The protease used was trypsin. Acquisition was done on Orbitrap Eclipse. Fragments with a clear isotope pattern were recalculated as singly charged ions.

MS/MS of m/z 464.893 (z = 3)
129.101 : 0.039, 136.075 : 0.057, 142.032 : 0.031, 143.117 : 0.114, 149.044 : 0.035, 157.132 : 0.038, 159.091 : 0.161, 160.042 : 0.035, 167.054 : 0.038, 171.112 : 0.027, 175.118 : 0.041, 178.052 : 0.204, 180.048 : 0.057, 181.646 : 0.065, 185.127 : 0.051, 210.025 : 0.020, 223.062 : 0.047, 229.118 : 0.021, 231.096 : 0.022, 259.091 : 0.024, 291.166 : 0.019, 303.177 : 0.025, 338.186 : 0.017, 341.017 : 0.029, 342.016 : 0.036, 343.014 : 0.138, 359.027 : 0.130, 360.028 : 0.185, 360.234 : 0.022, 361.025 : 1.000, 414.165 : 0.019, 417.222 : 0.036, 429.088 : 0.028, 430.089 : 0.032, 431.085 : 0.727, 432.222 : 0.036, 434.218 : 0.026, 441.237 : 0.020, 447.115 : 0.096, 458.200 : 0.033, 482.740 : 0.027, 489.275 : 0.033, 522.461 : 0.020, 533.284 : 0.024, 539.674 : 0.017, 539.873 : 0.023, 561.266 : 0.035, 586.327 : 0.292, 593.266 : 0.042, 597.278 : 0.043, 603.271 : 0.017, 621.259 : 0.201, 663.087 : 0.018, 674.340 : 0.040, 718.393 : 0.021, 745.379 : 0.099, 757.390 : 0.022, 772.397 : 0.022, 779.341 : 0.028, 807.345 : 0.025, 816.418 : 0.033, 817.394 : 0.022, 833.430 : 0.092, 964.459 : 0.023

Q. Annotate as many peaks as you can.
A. imm Y 136.075; imm W 159.091; y1 175.118; y3 360.234; b4 458.200; y4 489.275; y9^2+ 561.266; y5 586.327; a5 593.266; b5 621.259; y6 772.397; a6 779.341; b6 807.345

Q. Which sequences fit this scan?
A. RDDAYWPEGKR
Estimated probability: 99%

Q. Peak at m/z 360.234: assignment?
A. That peak, m/z 360.234, is y3: the last 3 residues (GKR), charge 1+.

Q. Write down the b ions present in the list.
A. b4, b5 and b6.

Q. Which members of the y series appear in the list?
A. y1, y3, y4, y5, y6 and y9.

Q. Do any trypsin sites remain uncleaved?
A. Missed after R1 and K10; count 2.